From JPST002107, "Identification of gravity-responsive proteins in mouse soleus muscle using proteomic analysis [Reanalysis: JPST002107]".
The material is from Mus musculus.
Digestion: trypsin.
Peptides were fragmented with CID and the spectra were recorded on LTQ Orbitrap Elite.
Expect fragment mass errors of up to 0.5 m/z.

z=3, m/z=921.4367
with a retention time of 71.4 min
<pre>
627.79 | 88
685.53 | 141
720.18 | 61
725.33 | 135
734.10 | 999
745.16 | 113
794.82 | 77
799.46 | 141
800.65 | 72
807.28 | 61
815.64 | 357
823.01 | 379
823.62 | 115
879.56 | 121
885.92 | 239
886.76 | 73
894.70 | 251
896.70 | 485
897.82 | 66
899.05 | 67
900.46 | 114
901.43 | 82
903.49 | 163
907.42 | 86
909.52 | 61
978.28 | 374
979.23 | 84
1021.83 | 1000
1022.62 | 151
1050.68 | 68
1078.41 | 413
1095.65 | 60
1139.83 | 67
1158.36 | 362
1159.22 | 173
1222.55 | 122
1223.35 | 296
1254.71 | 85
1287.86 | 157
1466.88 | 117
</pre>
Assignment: STEEC[+57.0215]LSYFGVSETTGLTPDQVK[+58.0055]R
Confidence: 65%
Ion assignments:
| m/z | ion |
|---|---|
| 720.18 | b6 |
| 745.16 | b13++ or y13++ |
| 794.82 | y14++ |
| 807.28 | b7 |
| 823.62 | y15++ |
| 896.70 | y16++ |
| 978.28 | y17++ |
| 1021.83 | y18++ or b19-H2O++ |
| 1078.41 | y19++ |
| 1158.36 | y20++ |
| 1223.35 | y21++ |
| 1287.86 | y22++ |